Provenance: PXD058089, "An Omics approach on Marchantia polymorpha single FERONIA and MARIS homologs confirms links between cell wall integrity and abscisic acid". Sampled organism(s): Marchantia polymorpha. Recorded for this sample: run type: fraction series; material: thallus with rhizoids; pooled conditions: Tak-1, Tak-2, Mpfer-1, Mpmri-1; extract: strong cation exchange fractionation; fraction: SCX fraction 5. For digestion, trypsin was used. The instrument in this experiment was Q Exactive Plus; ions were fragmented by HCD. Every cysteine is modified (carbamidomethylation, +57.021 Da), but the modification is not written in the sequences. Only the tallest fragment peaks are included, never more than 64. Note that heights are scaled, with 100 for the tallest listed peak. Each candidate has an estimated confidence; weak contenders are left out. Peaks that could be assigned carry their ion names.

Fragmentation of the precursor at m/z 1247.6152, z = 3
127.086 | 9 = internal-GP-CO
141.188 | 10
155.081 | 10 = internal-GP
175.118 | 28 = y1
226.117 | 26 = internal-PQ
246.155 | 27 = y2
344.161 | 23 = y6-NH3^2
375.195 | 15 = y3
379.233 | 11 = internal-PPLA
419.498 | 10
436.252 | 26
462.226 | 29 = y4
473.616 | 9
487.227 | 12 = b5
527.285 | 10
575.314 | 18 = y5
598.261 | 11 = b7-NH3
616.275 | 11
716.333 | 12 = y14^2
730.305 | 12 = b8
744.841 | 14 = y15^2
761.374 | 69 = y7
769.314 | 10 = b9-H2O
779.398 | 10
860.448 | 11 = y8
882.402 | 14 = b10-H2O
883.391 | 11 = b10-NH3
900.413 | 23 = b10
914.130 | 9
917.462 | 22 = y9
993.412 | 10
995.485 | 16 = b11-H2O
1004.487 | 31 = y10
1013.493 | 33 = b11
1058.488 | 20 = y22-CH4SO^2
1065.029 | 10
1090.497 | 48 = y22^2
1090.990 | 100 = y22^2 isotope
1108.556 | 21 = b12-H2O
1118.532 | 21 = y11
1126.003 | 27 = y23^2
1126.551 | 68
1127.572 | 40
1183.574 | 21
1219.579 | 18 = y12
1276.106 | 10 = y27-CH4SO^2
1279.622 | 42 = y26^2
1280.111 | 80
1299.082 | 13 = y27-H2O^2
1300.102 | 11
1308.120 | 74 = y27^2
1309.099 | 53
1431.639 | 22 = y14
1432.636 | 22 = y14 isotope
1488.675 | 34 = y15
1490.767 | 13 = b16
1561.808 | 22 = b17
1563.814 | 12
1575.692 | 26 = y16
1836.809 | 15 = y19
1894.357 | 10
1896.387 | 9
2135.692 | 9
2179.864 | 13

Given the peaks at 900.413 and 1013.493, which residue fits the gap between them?
Gap of 113.080 observed, consistent with residue mass 113.084 for leucine or isoleucine (L/I).

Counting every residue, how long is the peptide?
Peptide length = 39 residues.

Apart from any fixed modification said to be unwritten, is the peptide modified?
Yes. The peptide carries the following: oxidation on M20.

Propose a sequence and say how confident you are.
GGPQFGADGLLIGPPLAPVM[Oxidation]GGFSGPDTNSGVGELSEAR
Match confidence: 99%
Alternative assignments: none

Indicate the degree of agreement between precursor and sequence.
Using the theoretical m/z of 1247.6123, one obtains an error of +2.3 ppm.

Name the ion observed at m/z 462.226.
Peak at m/z 462.226, assigned y4: the last 4 residues (SEAR), charge 1+.

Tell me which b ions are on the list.
b5, b8, b10, b11, b16 and b17.

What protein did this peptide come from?
TLDc domain-containing protein (AXG93_3016s1080, A0A176WER2), residues 199 to 237; number of other genes with the same peptide: 1.